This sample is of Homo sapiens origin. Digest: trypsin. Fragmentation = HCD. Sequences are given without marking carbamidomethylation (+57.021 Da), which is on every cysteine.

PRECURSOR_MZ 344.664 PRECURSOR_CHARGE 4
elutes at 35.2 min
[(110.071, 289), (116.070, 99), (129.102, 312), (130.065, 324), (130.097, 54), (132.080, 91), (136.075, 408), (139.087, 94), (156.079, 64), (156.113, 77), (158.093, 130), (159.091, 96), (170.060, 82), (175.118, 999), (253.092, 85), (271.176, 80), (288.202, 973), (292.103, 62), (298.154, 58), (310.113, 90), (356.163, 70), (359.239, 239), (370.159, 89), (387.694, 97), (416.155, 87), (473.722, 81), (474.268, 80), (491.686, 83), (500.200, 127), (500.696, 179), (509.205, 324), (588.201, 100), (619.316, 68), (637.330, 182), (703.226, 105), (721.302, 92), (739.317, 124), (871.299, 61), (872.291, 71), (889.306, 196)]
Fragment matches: 175.12 = y1+; 288.20 = y2+; 359.24 = y3+; 474.27 = y4+; 637.33 = y5+; 387.69 = y6++; 473.72 = y8++; 158.09 = b2++; 739.32 = b6+; 370.16 = b6++; 509.21 = b8++; 271.18 = y2-NH3+; 619.32 = y5-H2O+; 298.15 = b2-NH3+; 721.30 = b6-H2O+; 500.20 = b8-H2O++; 500.70 = b8-NH3++; 253.09 = DH internal; 310.11 = GDH internal; 416.16 = DHY internal; 110.07 = Imm-H; 136.08 = Imm-Y; 159.09 = Imm-W
Likeliest peptide: KWDGDHYDALR
Probability correct: 99%
Alternatives: none in contention
Modified residues: none
Elemental formula: C61H86N18O19
Monoisotopic mass: 1374.6317 Da
Explained intensity: 72%
Bonds covered: 8 of 10
Neutral mass: 1374.627 Da